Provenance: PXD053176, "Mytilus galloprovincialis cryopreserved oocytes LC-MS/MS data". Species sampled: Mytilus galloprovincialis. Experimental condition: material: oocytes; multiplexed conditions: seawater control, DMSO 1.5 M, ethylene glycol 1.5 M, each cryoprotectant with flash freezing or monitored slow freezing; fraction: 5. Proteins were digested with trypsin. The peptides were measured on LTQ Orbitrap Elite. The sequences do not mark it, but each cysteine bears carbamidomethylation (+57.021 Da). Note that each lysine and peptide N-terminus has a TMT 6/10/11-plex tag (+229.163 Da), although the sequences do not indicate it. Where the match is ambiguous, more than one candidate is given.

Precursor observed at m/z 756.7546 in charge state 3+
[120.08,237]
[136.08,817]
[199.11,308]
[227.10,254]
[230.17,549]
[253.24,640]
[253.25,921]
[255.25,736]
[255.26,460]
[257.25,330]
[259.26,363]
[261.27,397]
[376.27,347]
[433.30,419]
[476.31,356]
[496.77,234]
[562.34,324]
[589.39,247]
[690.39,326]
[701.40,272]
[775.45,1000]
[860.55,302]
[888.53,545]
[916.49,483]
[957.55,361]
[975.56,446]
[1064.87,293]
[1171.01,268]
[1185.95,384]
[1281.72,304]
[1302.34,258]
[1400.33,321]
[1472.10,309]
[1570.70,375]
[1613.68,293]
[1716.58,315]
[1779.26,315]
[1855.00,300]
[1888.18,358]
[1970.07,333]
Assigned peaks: y1 376.27; y2 433.30; y3 562.34; y4 690.39; y6 916.49; b2 476.31; b3 589.39; b5 775.45; b6 888.53; b7 975.56; b7-H2O 957.55; imm. F 120.08; imm. Y 136.08; tag ion 230.17
Best candidate: VFLEGISYLTPEQEGK
Estimated probability: 99%
Also possible: -
Modified residues: only the fixed ones
Elemental formula: C99[13C]8H168N20[15N]2O31
Matched intensity: 40%
Cleavages seen: 10 of 15
Organism: Mytilus galloprovincialis
Residues the ladder does not order: V1-F2, E4-G5, Y8-T10, P11-E12